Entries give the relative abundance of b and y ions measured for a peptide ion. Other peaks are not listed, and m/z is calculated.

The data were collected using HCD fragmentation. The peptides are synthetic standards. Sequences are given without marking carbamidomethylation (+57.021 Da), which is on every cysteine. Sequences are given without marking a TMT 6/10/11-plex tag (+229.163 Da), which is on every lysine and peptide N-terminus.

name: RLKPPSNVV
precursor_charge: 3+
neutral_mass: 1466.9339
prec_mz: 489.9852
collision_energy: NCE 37
m_z: [626.401, 569.379, 428.810, 118.086, 217.155, 386.271, 675.935, 477.337, 193.639, 499.355, 525.863, 856.613]
i: [1.000, 0.150, 0.140, 0.090, 0.060, 0.040, 0.040, 0.030, 0.020, 0.020, 0.010, 0.010]
annotation: ["b7++", "b6++", "b3++", "y1", "y2", "b1", "b8++", "b4++", "b1++", "b2", "b5++", "b3"]

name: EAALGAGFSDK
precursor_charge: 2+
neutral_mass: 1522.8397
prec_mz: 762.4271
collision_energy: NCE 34
m_z: [376.276, 501.287, 359.213, 430.250, 614.371, 910.483, 671.393, 782.425, 1148.578, 578.335, 742.430, 1023.567, 1165.641, 491.303, 1094.604, 799.451, 853.462, 725.403, 946.520, 1033.552]
i: [1.000, 0.560, 0.500, 0.410, 0.270, 0.250, 0.160, 0.150, 0.150, 0.120, 0.120, 0.120, 0.100, 0.090, 0.090, 0.070, 0.070, 0.050, 0.050, 0.020]
annotation: ["y1", "b3", "b1", "b2", "b4", "y7", "b5", "y5", "b10", "y3", "b6", "y8", "y10", "y2", "y9", "b7", "y6", "y4", "b8", "b9"]

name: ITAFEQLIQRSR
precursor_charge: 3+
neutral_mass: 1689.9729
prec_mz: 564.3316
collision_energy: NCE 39
m_z: [515.339, 450.772, 662.407, 791.450, 175.119, 674.870, 343.254, 919.509, 262.151, 444.302, 546.311, 758.938, 659.395, 386.743, 624.346, 330.201, 715.422, 1032.593, 588.828, 418.252, 273.659, 772.479, 900.537, 209.630, 1145.677, 1029.580, 1247.686]
i: [1.000, 0.790, 0.670, 0.500, 0.470, 0.450, 0.320, 0.300, 0.240, 0.230, 0.190, 0.140, 0.130, 0.120, 0.120, 0.110, 0.090, 0.090, 0.070, 0.060, 0.050, 0.050, 0.040, 0.030, 0.020, 0.010, 0.010]
annotation: ["b3", "y7++", "b4", "b5", "y1", "y11++", "b1", "b6", "y2", "b2", "y4", "b11++", "y5", "y6++", "y10++", "y5++", "b10++", "b7", "y9++", "y3", "y4++", "y6", "y7", "y3++", "b8", "y8", "y10"]

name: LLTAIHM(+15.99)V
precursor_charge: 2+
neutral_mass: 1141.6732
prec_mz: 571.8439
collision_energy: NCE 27
m_z: [439.787, 513.304, 741.507, 265.122, 402.181, 628.423, 878.566, 343.254, 456.338, 557.386, 515.265, 800.433]
i: [1.000, 0.910, 0.460, 0.390, 0.360, 0.200, 0.130, 0.040, 0.040, 0.040, 0.030, 0.010]
annotation: ["b6++", "b7++", "b5", "y2", "y3", "b4", "b6", "b1", "b2", "b3", "y4", "y7"]

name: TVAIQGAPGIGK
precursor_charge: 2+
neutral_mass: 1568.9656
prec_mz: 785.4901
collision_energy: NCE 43
m_z: [501.323, 700.456, 331.218, 430.286, 433.297, 614.407, 799.488, 376.276, 742.466, 828.514, 870.525, 546.381, 603.403, 771.493, 956.573, 1024.599]
i: [1.000, 0.800, 0.560, 0.540, 0.370, 0.320, 0.260, 0.240, 0.190, 0.150, 0.120, 0.090, 0.080, 0.080, 0.050, 0.040]
annotation: ["b3", "y5", "b1", "b2", "y2", "b4", "b6", "y1", "b5", "y7", "b7", "y3", "y4", "y6", "y8", "b9"]

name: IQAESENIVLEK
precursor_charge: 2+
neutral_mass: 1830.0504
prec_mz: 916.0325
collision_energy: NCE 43
m_z: [343.254, 471.313, 376.276, 1001.510, 671.393, 542.350, 505.318, 618.402, 887.467, 758.425, 717.471, 1114.594, 830.555, 944.598, 1213.663, 1160.672]
i: [1.000, 0.780, 0.580, 0.350, 0.290, 0.260, 0.230, 0.200, 0.200, 0.140, 0.110, 0.060, 0.020, 0.020, 0.020, 0.010]
annotation: ["b1", "b2", "y1", "b7", "b4", "b3", "y2", "y3", "b6", "b5", "y4", "b8", "y5", "y6", "b9", "y8"]

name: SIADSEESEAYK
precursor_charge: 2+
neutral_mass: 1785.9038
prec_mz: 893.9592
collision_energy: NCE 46
m_z: [317.202, 616.350, 430.286, 376.276, 501.323, 539.339, 832.425, 610.376, 703.382, 961.468, 1048.500, 826.451, 1177.542, 739.419, 955.493, 1171.568, 1248.579]
i: [1.000, 0.640, 0.390, 0.360, 0.200, 0.200, 0.160, 0.150, 0.140, 0.110, 0.060, 0.050, 0.040, 0.030, 0.020, 0.020, 0.010]
annotation: ["b1", "b4", "b2", "y1", "b3", "y2", "b6", "y3", "b5", "b7", "b8", "y5", "b9", "y4", "y6", "y8", "b10"]

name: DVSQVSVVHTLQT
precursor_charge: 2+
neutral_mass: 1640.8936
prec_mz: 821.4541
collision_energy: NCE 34
m_z: [1043.593, 641.354, 944.525, 590.830, 845.457, 345.197, 659.356, 758.425, 761.925, 444.266, 599.315, 697.896, 248.124, 531.298, 698.383, 462.256, 1180.652, 120.066]
i: [1.000, 0.800, 0.700, 0.600, 0.590, 0.370, 0.360, 0.330, 0.270, 0.150, 0.150, 0.140, 0.100, 0.090, 0.090, 0.060, 0.060, 0.040]
annotation: ["b8", "b10++", "b7", "b9++", "b6", "b1", "b4", "b5", "b12++", "b2", "y5", "b11++", "y2", "b3", "y6", "y4", "b9", "y1"]